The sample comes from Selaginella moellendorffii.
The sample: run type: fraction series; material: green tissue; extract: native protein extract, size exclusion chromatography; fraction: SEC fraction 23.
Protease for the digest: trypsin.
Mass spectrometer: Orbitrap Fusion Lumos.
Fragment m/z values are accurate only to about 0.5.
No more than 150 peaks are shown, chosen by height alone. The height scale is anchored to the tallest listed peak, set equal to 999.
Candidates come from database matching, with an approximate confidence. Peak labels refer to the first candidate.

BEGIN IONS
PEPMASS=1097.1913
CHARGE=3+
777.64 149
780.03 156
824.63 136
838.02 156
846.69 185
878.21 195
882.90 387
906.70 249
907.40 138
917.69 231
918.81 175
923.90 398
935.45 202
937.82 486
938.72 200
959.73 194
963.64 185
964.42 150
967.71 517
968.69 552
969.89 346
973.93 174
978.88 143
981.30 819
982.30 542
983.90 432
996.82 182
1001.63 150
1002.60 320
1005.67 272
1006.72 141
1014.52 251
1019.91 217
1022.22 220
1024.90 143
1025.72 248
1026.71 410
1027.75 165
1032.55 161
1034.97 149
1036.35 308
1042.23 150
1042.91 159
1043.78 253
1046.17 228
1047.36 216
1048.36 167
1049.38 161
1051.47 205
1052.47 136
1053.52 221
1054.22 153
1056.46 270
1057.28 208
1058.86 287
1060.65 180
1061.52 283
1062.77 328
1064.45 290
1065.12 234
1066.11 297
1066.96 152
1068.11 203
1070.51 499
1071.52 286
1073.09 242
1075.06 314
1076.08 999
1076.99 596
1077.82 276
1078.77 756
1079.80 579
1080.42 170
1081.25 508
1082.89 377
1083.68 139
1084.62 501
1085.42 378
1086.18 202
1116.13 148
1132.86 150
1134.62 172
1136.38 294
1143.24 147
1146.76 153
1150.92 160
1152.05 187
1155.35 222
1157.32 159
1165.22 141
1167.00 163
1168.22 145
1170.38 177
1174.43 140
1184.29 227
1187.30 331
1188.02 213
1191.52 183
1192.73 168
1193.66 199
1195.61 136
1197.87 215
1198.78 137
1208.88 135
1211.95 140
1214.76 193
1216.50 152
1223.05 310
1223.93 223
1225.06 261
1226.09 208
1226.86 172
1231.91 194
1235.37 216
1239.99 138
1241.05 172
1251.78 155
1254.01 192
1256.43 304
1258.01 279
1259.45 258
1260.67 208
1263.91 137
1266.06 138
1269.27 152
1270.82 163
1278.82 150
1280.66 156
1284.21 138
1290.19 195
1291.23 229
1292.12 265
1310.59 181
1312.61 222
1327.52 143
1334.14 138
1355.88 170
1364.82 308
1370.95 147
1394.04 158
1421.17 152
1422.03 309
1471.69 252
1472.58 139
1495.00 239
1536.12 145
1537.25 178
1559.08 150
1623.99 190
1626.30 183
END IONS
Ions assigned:
  1070.51 b19++
  1187.30 y21++
  1223.05 y22++
  1364.82 y24++ or y12
  1014.52 b9 or y18++
  1291.23 y23++
  878.21 y16++
  963.64 b17++
  780.03 y14++
Candidates, best first:
- LIDYGFHAPTM(ox)SWPVHGTLMIEPTESESK (0.80)
- LIDYGFHAPTMSWPVHGTLM(ox)IEPTESESK (0.05)
These differ only in where the modification sits.
Neutral mass: 3288.552 Da